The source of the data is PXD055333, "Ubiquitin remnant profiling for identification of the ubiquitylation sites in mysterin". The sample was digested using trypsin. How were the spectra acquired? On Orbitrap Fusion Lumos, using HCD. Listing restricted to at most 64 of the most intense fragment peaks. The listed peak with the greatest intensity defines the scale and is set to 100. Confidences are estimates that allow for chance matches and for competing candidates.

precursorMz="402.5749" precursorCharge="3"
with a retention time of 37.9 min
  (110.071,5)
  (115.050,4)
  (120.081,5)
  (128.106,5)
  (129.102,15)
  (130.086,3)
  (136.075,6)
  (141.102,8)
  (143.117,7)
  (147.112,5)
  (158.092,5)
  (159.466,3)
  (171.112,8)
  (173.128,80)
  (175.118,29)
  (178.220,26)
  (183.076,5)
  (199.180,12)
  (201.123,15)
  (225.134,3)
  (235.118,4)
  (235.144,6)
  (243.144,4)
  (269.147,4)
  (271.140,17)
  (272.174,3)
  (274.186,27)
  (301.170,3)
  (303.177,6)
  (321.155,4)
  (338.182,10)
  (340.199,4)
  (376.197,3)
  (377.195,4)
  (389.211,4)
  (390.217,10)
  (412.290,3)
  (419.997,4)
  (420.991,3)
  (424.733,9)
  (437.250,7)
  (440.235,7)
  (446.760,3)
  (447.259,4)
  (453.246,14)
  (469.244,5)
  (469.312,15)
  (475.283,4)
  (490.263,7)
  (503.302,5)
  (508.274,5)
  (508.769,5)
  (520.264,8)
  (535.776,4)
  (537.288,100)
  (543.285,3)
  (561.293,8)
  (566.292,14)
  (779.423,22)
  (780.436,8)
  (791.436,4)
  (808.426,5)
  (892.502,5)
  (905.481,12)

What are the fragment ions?
175.118 (y1 +R), 303.177 (y2 +Q), 440.235 (y3 +H), 537.288 (y4 +P), 269.147 (y4(2+)), 779.423 (y5 +K[GG]), 390.217 (y5(2+)), 892.502 (y6 +L), 446.760 (y6(2+)), 503.302 (y7(2+) +L), 201.123 (b2 +SL), 158.092 (y1-NH3), 520.264 (y4-NH3), 173.128 (a2), 235.118 (int. PH), 340.199 (int. K[GG]P), 469.312 (int. LLK[GG]), 110.071 (Imm-H)

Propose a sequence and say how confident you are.
1. SLLLK[GG]PHQR: almost certain, 99%

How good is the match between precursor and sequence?
The calculated m/z equals 402.5753; accordingly, the error equals -1.0 ppm.